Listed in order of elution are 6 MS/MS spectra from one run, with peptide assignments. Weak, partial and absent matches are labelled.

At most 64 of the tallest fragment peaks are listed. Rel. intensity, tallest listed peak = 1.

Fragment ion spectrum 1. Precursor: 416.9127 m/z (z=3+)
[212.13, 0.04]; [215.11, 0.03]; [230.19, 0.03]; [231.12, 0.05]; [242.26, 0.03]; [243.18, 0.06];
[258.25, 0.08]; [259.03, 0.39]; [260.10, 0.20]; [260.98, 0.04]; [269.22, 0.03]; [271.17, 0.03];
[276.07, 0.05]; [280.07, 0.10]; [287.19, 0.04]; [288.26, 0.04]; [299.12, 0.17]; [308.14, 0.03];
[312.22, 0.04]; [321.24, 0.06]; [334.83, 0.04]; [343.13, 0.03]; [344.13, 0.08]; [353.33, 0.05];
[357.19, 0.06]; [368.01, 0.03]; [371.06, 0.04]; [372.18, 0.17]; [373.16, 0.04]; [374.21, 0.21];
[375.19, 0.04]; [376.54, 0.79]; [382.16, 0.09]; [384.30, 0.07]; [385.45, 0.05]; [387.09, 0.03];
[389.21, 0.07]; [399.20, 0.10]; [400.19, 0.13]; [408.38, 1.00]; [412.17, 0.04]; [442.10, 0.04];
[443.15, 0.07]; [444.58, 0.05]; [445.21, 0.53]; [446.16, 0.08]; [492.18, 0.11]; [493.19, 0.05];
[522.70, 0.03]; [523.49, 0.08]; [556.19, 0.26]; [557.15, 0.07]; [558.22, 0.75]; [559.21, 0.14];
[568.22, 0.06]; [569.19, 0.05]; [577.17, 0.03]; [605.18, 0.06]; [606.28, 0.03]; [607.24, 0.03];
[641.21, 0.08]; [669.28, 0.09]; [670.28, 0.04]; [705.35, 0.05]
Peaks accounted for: -
Proposed peptide: none found
Measured neutral mass: 1247.716 Da

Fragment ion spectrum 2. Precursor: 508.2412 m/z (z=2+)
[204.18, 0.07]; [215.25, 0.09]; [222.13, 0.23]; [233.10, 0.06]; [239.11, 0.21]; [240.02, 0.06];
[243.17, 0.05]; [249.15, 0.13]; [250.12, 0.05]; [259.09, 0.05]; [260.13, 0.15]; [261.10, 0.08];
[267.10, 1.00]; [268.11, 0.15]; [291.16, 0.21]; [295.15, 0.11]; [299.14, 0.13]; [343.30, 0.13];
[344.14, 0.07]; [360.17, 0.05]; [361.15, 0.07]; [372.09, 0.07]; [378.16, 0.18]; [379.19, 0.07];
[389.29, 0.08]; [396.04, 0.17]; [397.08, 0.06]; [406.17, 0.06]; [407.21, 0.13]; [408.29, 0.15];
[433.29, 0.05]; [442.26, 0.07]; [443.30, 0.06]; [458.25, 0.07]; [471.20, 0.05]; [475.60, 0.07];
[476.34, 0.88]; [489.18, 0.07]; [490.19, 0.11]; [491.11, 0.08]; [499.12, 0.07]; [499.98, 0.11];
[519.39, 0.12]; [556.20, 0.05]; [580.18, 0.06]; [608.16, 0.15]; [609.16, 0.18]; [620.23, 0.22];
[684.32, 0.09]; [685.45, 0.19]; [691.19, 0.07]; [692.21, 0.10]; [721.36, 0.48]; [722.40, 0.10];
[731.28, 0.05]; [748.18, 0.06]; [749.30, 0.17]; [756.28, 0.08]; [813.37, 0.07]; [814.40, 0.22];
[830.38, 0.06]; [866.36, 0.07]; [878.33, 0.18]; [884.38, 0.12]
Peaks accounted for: y2+ +GK 204.18; y3+ +S 291.16; y4+ +D 406.17; y6+ +LT 620.23; y7+ +T 721.36; y7++ 361.15; y8+ +Y 884.38; b2+ +MY 295.15; b3+ +T 396.04; y5-H2O+ 489.18; y5-NH3+ 490.19; y8-H2O+ 866.36; b3-H2O+ 378.16; a2+ 267.10; y7+ isotope 722.40
Proposed peptide: MYTLTDSGK
Estimated confidence: 0.85
Monoisotopic mass: 1014.4692 Da
Mass error: -1.3 ppm
Measured neutral mass: 1014.468 Da

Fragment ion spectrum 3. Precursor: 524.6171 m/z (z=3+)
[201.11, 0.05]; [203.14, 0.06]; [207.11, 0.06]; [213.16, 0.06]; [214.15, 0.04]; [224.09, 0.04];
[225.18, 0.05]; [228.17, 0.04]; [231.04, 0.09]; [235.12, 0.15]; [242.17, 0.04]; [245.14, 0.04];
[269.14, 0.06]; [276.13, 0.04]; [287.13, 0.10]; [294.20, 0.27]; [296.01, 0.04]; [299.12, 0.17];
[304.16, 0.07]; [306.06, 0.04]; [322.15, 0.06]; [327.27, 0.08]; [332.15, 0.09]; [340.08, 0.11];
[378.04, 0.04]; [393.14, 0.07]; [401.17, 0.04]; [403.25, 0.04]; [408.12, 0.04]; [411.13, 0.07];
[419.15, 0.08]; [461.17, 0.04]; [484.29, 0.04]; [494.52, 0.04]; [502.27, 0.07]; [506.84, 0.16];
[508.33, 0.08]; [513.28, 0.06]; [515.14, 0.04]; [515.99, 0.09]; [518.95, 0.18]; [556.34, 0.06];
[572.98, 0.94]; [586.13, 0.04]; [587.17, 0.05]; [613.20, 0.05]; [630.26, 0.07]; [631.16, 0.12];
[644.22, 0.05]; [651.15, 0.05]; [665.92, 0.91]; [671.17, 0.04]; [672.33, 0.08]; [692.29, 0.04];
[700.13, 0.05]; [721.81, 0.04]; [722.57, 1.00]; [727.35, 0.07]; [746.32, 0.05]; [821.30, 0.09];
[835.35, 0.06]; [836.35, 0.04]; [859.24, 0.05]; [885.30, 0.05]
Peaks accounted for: y2+ +ER 304.16; y3+ +V 403.25; y4+ +V 502.27; y5+ +E 631.16; y6+ +D 746.32; y8++ +RL 508.33; y9++ +E 572.98; y11++ +AD 665.92; y12++ +I 722.57; b2+ +KI 242.17; y2-NH3+ 287.13; y4-H2O+ 484.29; prec-H2O+++ 518.95
Proposed peptide: KIADERLDEVVER
Estimated confidence: 0.99
Monoisotopic mass: 1570.8315 Da
Mass error: -1.3 ppm
Measured neutral mass: 1570.829 Da

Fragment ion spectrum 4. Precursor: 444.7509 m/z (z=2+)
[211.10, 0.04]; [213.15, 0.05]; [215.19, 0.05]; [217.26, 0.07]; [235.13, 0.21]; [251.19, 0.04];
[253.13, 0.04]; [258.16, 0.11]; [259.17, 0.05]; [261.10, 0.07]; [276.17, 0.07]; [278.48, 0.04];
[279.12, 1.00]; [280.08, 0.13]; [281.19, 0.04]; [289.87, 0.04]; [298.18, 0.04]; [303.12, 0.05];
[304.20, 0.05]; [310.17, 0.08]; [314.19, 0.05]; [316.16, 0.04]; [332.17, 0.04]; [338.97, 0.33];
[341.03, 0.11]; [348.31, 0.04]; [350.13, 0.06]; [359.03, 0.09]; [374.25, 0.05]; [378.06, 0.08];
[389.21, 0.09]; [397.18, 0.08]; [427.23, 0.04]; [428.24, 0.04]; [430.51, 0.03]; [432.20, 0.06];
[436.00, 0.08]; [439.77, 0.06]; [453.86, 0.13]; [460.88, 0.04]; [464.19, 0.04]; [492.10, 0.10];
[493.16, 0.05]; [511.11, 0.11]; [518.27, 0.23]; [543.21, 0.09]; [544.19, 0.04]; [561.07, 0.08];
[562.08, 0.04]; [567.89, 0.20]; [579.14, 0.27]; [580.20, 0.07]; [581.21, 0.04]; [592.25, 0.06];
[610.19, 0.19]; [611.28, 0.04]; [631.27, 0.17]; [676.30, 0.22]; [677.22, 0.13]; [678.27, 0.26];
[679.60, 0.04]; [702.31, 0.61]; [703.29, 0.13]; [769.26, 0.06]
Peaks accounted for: y2+ +QR 303.12; y3+ +E 432.20; y4+ +F 579.14; y5+ +P 676.30; y5++ 338.97; b2+ +LV 213.15; b3+ +P 310.17; prec-H2O++ 436.00; y4+ isotope 580.20
Proposed peptide: LVPFEQR
Estimated confidence: 0.35
Measured neutral mass: 887.487 Da

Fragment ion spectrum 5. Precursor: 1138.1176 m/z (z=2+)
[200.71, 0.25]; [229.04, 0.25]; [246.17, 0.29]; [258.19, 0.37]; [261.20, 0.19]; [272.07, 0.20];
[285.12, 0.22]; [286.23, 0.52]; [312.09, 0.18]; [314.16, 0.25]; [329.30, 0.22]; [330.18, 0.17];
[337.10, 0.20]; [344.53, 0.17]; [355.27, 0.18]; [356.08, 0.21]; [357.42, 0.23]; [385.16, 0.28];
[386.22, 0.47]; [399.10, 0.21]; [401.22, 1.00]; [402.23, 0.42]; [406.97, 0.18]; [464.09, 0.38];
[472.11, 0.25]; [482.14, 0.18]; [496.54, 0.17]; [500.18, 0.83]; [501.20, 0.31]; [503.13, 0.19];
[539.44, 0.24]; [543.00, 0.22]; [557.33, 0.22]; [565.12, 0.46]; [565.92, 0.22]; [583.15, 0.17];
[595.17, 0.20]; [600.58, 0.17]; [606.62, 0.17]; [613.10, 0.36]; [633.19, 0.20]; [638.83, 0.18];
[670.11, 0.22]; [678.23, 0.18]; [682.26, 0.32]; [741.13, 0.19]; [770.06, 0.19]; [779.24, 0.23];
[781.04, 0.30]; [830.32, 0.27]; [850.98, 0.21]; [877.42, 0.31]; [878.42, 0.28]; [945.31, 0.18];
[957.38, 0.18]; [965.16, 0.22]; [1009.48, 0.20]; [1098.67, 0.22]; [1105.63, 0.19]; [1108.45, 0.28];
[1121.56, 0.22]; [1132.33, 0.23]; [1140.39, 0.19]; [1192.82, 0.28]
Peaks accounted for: -
Proposed peptide: unidentified
Measured neutral mass: 2274.221 Da

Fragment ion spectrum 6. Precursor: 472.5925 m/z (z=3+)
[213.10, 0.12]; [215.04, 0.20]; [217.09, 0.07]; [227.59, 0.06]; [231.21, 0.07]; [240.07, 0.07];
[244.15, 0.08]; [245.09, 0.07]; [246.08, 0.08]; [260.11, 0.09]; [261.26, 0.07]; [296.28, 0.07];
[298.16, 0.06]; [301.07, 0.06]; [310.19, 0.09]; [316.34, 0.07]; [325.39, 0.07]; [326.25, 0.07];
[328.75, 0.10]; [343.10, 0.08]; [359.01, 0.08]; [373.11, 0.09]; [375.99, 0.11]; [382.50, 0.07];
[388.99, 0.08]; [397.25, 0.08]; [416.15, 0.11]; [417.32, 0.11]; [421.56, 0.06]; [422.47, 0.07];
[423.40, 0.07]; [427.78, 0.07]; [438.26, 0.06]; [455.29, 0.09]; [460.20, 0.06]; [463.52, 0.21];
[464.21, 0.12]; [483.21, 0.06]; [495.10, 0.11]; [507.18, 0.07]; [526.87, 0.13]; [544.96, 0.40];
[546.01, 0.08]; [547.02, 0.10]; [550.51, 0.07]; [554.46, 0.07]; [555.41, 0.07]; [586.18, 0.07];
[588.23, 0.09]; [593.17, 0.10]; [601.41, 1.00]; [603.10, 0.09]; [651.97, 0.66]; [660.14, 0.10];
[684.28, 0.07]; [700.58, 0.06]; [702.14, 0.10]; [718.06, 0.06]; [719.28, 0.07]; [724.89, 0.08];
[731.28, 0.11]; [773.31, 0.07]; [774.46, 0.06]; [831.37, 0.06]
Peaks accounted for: y2+ +VK 246.08; y9++ 464.21; b3+ +EMD 375.99; b5+ +NL 603.10; b6+ +G 660.14; b7++ or y3+ 359.01; y4-H2O+ or y9-NH3++ 455.29
Proposed peptide: EMDNLGGLINIVK
Estimated confidence: 0.35
Measured neutral mass: 1414.756 Da

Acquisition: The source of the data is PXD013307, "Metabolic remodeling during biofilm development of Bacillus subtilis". Origin (species): Bacillus subtilis subsp. subtilis NCIB 3610 = ATCC 6051 = DSM 10. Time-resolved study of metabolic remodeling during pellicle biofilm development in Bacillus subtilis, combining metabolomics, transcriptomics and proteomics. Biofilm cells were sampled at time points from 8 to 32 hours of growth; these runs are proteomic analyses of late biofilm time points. Sample details: strain: NCIB 3610; material: pellicle biofilm cells; time: 32 h. Peptides were generated by digestion with trypsin. Note that fragmentation was by HCD. The fragment scans are low resolution (about ±0.5 m/z).